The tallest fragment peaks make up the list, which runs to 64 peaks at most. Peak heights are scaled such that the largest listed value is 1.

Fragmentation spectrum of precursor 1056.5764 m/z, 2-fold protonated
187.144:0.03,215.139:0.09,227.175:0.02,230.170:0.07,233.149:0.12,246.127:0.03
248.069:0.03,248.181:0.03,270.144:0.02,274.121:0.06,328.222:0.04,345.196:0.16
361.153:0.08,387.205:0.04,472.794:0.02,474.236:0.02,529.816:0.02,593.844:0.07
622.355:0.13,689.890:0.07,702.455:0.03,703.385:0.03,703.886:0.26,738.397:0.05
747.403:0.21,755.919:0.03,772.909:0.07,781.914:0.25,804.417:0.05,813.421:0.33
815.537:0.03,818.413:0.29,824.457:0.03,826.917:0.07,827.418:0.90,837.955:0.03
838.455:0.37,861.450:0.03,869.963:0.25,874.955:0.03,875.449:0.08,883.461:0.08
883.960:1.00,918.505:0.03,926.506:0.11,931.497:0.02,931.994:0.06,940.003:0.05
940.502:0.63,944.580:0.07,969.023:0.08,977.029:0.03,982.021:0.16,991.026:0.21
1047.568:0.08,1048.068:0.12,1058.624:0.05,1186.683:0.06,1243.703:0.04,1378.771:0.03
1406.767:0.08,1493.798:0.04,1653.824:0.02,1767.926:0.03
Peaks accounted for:
- y2, 233.149
- b1, 345.196
- b2, 702.455
- b3, 815.537
- b4, 944.580
- b5, 1058.624
- b6, 1186.683
- b7, 1243.703
- b7²⁺, 622.355
- b8, 1406.767
- b8²⁺, 703.886
- b9, 1493.798
- b9²⁺, 747.403
- b10, 1653.824
- b10²⁺, 827.418
- b11²⁺, 883.960
- b12²⁺, 940.502
- b13²⁺, 991.026
- y2-H2O, 215.139
- y3-H2O, 328.222
- b9-H2O²⁺, 738.397
- b10-H2O²⁺, 818.413
- b11-H2O²⁺, 874.955
- b11-NH3²⁺, 875.449
- b12-H2O²⁺, 931.497
- b12-NH3²⁺, 931.994
- b13-H2O²⁺, 982.021
- a8, 1378.771
- precursor-H2O²⁺, 1047.568
- precursor-NH3²⁺, 1048.068
- internal-LL, 227.175
- internal-C(cam)L-CO, 246.127
- internal-SC(cam), 248.069
- internal-C(cam)L, 274.121
- internal-SC(cam)L, 361.153
- internal-C(cam)LL, 387.205
- internal-SC(cam)LL, 474.236
- tag ion, 230.170
Matches:
1. (tmt)-DK(tmt)LENQGYSC(cam)LLTL | 0.99
Modified residues: a TMT 6/10/11-plex tag on the N-terminus, a TMT 6/10/11-plex tag on K2 and carbamidomethylation on C10
Precursor error: +2.1 ppm
Explained intensity: 71%
Bond coverage: 13 of 13
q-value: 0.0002
Protein match: Adenine phosphoribosyltransferase (apt, A0A6P1ZHR8)
Observed mass: 2111.138 Da

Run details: The origin of the sample is Oceanidesulfovibrio marinus. Recorded for this sample: run type: fraction series; strain: CS1; material: cells. Proteolytic enzyme: trypsin. Spectra were recorded on Q Exactive Plus using HCD fragmentation.